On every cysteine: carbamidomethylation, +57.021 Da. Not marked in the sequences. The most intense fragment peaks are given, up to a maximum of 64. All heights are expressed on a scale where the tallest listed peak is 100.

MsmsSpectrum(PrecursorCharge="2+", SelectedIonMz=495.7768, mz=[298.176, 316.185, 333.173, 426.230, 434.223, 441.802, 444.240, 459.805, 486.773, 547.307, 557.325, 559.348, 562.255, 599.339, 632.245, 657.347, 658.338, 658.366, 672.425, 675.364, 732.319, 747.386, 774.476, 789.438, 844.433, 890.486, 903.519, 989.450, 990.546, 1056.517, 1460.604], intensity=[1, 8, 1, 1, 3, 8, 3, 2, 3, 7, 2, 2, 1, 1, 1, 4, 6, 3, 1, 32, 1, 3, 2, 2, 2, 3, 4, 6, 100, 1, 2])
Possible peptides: no reliable match
Observed mass: 989.539 Da

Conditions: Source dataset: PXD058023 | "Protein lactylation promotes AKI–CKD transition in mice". organism=Mus musculus. Conditions of this sample: material: kidney. The sample was digested using trypsin. MS instrument: timsTOF Pro. Processing: isotope clusters collapsed and converted to charge 1; other peaks left as measured.